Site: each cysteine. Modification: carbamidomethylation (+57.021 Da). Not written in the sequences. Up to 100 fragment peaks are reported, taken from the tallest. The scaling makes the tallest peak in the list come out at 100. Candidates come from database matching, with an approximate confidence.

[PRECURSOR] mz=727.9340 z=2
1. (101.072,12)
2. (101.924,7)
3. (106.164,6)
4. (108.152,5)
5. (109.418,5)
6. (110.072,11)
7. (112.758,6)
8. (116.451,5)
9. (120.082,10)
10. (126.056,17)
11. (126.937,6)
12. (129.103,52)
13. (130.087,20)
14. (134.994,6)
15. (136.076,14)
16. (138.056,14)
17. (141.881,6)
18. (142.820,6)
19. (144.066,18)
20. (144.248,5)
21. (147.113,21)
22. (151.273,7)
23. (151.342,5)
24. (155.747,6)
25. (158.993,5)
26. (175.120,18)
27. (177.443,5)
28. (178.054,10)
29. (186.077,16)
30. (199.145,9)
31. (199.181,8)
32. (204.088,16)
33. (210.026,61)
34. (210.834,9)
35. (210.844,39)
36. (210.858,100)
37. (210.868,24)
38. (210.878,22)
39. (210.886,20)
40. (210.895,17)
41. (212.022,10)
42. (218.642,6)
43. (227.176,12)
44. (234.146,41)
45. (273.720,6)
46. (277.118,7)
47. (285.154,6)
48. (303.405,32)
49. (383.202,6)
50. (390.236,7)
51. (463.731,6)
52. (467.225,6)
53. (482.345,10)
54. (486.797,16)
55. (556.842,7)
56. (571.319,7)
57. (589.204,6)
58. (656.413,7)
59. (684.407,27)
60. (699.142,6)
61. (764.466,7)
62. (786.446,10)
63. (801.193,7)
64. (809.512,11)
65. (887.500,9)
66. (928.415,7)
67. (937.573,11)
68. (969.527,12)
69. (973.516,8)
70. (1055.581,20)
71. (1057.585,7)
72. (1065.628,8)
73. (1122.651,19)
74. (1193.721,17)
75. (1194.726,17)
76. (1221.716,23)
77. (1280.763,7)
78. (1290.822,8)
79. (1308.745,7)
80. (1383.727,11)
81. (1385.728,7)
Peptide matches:
* LLVRPVMQQGVSK: 99%
Mods: none
Precursor error: +6.6 ppm
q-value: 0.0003
Source protein: Glucosidase II subunit alpha (GCS2alpha, Q7KMM4)
Organism: Drosophila melanogaster
Residues the ladder does not order: V3-R4, P5-M7
Ions assigned:
- 129.103: y1-18
- 234.146: y2
- 1221.716: b11
- 147.113: y1
- 130.087: y1-17
- 1122.651: b10
- 1194.726: a11 M+1
- 1193.721: a11
- 101.072: immonium Q
- 227.176: b2
- 809.512: b7
- 937.573: b8
- 482.345: b4
- 973.516: y9
- 1065.628: b9
- 199.181: a2
- 1308.745: b12
- 1280.763: a12
- 390.236: y4

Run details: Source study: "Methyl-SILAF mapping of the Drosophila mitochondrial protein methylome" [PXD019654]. Species: Drosophila melanogaster. The digest was prepared with trypsin. Spectra were acquired by HCD fragmentation.